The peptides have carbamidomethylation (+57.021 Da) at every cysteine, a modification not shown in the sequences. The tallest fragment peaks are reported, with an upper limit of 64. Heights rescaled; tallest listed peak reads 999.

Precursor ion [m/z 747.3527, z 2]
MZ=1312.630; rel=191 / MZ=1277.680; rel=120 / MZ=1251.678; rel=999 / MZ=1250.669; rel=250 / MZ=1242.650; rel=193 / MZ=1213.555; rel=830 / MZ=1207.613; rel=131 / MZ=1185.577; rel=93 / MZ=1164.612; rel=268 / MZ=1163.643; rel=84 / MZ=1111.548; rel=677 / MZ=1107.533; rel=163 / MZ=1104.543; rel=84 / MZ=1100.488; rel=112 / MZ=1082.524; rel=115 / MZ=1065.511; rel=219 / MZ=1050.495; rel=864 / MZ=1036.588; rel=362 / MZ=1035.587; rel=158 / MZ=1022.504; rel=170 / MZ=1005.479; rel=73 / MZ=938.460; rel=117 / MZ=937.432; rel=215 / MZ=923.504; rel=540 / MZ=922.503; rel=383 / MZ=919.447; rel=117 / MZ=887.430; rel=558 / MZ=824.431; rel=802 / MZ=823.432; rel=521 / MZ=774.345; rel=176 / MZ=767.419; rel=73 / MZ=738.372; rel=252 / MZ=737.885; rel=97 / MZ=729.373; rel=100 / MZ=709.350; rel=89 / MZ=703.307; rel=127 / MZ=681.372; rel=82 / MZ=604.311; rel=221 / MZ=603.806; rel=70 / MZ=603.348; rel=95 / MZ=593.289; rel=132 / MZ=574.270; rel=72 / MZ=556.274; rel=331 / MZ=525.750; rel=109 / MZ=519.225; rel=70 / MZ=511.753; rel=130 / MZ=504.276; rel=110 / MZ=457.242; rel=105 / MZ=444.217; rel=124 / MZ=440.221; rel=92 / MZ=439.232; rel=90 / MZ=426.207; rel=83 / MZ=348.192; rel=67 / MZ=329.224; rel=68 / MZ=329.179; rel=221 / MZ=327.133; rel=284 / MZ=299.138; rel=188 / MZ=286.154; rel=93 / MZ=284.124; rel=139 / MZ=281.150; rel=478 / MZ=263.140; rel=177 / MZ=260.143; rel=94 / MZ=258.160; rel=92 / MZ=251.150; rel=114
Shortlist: {"MKEGQEAIYYVY": 0.99}
Mass error: +0.0 ppm | From protein: Chaperone protein HtpG (htpG, Q1CZI7) | Residues: 428-439 | Organism: Myxococcus xanthus | Specificity: one end was not made by the enzyme
Peak identities:
MZ=1312.630; rel=191; ion=b11 / MZ=1277.680; rel=120; ion=unassigned / MZ=1251.678; rel=999; ion=unassigned / MZ=1250.669; rel=250; ion=unassigned / MZ=1242.650; rel=193; ion=unassigned / MZ=1213.555; rel=830; ion=b10 / MZ=1207.613; rel=131; ion=unassigned / MZ=1185.577; rel=93; ion=unassigned / MZ=1164.612; rel=268; ion=unassigned / MZ=1163.643; rel=84; ion=unassigned / MZ=1111.548; rel=677; ion=unassigned / MZ=1107.533; rel=163; ion=unassigned / MZ=1104.543; rel=84; ion=unassigned / MZ=1100.488; rel=112; ion=unassigned / MZ=1082.524; rel=115; ion=unassigned / MZ=1065.511; rel=219; ion=unassigned / MZ=1050.495; rel=864; ion=b9 / MZ=1036.588; rel=362; ion=unassigned / MZ=1035.587; rel=158; ion=unassigned / MZ=1022.504; rel=170; ion=a9 / MZ=1005.479; rel=73; ion=unassigned / MZ=938.460; rel=117; ion=unassigned / MZ=937.432; rel=215; ion=unassigned / MZ=923.504; rel=540; ion=unassigned / MZ=922.503; rel=383; ion=unassigned / MZ=919.447; rel=117; ion=unassigned / MZ=887.430; rel=558; ion=b8 / MZ=824.431; rel=802; ion=unassigned / MZ=823.432; rel=521; ion=unassigned / MZ=774.345; rel=176; ion=b7 / MZ=767.419; rel=73; ion=unassigned / MZ=738.372; rel=252; ion=unassigned / MZ=737.885; rel=97; ion=unassigned / MZ=729.373; rel=100; ion=unassigned / MZ=709.350; rel=89; ion=unassigned / MZ=703.307; rel=127; ion=b6 / MZ=681.372; rel=82; ion=unassigned / MZ=604.311; rel=221; ion=unassigned / MZ=603.806; rel=70; ion=unassigned / MZ=603.348; rel=95; ion=unassigned / MZ=593.289; rel=132; ion=unassigned / MZ=574.270; rel=72; ion=b5 / MZ=556.274; rel=331; ion=unassigned / MZ=525.750; rel=109; ion=b9²⁺ / MZ=519.225; rel=70; ion=unassigned / MZ=511.753; rel=130; ion=unassigned / MZ=504.276; rel=110; ion=unassigned / MZ=457.242; rel=105; ion=unassigned / MZ=444.217; rel=124; ion=y3 / MZ=440.221; rel=92; ion=internal IYY / MZ=439.232; rel=90; ion=unassigned / MZ=426.207; rel=83; ion=unassigned / MZ=348.192; rel=67; ion=internal AIY / MZ=329.224; rel=68; ion=unassigned / MZ=329.179; rel=221; ion=unassigned / MZ=327.133; rel=284; ion=unassigned / MZ=299.138; rel=188; ion=unassigned / MZ=286.154; rel=93; ion=unassigned / MZ=284.124; rel=139; ion=unassigned / MZ=281.150; rel=478; ion=y2 / MZ=263.140; rel=177; ion=y2-H2O / MZ=260.143; rel=94; ion=b2 / MZ=258.160; rel=92; ion=unassigned / MZ=251.150; rel=114; ion=unassigned

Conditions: organism=Myxococcus xanthus DK 1622. Experimental condition: strain: DK1622 background; material: cells. Protease for the digest: trypsin. The peptide ions were fragmented by HCD; the mass spectrometer was Orbitrap Exploris 480.